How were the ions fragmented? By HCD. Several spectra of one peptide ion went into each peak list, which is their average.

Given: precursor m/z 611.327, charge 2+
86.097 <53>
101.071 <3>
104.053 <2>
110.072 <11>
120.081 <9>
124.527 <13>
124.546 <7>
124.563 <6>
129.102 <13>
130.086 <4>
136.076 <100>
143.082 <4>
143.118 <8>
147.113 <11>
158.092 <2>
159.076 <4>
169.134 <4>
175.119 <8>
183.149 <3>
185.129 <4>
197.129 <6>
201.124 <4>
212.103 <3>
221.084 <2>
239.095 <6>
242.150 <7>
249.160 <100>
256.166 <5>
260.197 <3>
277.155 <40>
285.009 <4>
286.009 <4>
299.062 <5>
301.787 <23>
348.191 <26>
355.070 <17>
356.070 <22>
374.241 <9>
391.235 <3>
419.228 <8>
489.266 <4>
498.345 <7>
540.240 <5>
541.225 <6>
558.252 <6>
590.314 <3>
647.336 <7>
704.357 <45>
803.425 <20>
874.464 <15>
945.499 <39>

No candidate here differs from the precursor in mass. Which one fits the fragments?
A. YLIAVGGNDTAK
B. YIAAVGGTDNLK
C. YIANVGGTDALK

B, i.e. YIAAVGGTDNLK. Matched b and y ions per candidate: 3 for A, 13 for B and 6 for C.

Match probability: 0.99
Annotation: 86.10 immonium L/I, 129.10 y1-H2O, 130.09 y1-NH3, 136.08 immonium Y, 143.08 int AA, 147.11 y1, 159.08 int GT, 185.13 int IA, 242.15 int AAV, 249.16 a2, 256.17 int IAA, 260.20 y2, 277.16 b2, 348.19 b3, 374.24 y3, 391.24 a4, 419.23 b4, 489.27 y4, 590.31 y5, 647.34 y6, 704.36 y7, 803.43 y8, 874.46 y9, 945.50 y10